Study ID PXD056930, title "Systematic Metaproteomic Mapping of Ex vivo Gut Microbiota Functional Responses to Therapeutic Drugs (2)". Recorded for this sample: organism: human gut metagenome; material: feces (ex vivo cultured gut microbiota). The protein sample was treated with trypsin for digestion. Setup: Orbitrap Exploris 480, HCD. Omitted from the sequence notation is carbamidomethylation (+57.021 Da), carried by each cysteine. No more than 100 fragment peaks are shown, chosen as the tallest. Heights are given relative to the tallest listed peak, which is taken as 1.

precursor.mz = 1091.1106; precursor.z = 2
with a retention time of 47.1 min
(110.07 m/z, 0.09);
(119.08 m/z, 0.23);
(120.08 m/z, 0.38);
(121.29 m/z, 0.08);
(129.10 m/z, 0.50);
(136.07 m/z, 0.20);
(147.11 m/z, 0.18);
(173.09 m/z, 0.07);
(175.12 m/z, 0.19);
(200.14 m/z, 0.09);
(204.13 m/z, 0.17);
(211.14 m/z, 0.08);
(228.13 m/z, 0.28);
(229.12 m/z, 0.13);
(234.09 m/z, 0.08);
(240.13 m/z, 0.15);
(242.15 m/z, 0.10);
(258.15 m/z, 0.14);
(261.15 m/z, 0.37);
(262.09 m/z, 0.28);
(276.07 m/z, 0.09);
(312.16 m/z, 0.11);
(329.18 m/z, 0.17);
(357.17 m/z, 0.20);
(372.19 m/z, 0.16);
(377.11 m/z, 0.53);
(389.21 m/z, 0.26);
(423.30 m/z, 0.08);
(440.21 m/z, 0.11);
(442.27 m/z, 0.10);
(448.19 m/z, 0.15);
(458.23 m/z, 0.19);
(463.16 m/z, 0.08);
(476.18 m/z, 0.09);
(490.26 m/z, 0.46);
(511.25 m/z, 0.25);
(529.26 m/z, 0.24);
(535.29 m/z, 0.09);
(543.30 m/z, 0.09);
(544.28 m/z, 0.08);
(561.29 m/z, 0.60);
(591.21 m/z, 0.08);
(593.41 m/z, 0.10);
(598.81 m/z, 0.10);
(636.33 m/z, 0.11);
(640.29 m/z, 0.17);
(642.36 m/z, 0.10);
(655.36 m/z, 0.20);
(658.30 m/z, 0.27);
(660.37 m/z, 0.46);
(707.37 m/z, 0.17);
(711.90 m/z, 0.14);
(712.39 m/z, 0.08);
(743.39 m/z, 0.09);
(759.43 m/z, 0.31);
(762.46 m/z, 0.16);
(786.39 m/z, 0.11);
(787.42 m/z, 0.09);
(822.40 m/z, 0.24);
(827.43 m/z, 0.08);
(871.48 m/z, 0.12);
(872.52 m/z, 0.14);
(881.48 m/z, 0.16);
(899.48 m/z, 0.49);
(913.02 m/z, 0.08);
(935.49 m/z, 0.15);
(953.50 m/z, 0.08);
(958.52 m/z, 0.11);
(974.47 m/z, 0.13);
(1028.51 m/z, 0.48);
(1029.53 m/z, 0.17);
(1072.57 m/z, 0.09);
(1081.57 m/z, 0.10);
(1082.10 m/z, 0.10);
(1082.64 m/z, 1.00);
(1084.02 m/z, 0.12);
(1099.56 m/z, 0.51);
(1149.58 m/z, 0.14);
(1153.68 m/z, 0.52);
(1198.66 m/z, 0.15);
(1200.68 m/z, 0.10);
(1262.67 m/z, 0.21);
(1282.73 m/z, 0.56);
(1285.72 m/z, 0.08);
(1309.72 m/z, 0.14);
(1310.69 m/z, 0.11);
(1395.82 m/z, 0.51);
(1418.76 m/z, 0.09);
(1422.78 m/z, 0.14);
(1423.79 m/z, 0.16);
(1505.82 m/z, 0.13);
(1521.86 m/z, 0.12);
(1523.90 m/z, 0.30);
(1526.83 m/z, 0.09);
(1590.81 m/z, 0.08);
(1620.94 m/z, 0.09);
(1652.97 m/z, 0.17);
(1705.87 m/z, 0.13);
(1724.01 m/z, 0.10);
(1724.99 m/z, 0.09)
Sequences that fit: {"GAVETAEKLEAPLIVVATQGGK": 0.99}
Modified residues: none
Chemical formula: C96H165N25O32
Monoisotopic mass: 2180.2052 Da
Mass error: +0.6 ppm
Matched intensity: 68%
Bonds covered: 19 of 21
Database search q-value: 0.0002
Order taken from the database: G1-V3
Peak assignments: 147.11 y1 +K, 204.13 y2 +G, 261.15 y3 +G, 389.21 y4 +Q, 490.26 y5 +T, 561.29 y6 +A, 660.37 y7 +V, 759.43 y8 +V, 872.52 y9 +I, 1082.64 y11 +PL, 1153.68 y12 +A, 1282.73 y13 +E, 1395.82 y14 +L, 1523.90 y15 +K, 762.46 y15^2, 1652.97 y16 +E, 1724.01 y17 +A, 913.02 y18^2 +T, 228.13 b3 +GAV, 357.17 b4 +E, 458.23 b5 +T, 529.26 b6 +A, 658.30 b7 +E, 786.39 b8 +K, 899.48 b9 +L, 1028.51 b10 +E, 1099.56 b11 +A, 598.81 b12^2 +P, 1309.72 b13 +L, 655.36 b13^2, 1422.78 b14 +I, 711.90 b14^2, 1521.86 b15 +V, 1620.94 b16 +V, 129.10 y1-H2O, 372.19 y4-NH3, 544.28 y6-NH3, 642.36 y7-H2O, 440.21 b5-H2O, 511.25 b6-H2O, 640.29 b7-H2O, 881.48 b9-H2O, 1081.57 b11-H2O, 200.14 a3, 329.18 a4, 871.48 a9, 1082.10 parent-H2O^2, 173.09 internal TA, 211.14 internal PL, 229.12 internal VE, 240.13 internal EK-H2O, 258.15 internal EK, 423.30 internal PLIV, 442.27 internal AEKL, 1423.79 b14 M+1